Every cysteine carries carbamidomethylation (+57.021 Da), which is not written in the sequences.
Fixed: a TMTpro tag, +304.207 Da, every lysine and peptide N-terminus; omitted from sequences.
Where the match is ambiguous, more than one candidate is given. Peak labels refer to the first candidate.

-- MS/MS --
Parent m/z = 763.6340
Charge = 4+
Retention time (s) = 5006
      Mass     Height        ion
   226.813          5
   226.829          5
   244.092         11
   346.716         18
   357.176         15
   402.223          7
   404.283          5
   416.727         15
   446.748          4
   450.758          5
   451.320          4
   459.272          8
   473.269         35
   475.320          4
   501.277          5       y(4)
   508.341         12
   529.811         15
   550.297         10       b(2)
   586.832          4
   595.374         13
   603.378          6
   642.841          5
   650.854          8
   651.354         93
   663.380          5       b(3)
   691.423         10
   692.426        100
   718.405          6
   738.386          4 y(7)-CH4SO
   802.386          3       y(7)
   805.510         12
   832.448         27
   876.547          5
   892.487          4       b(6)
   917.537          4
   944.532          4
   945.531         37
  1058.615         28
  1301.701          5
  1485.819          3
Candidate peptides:
1. NMITGAAQMDGAILVVSSADGPM(ox)PQTR - 60%
Observed mass: 3050.507 Da

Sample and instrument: The sample material stems from Bdellovibrio bacteriovorus HD100. Recorded for this sample: strain: HD100 and K-12 MG1655; material: cell pellet; genotype: wild type; medium: Ca/HEPES buffer. Protease for the digest: trypsin. Acquisition was done on Orbitrap Fusion Lumos.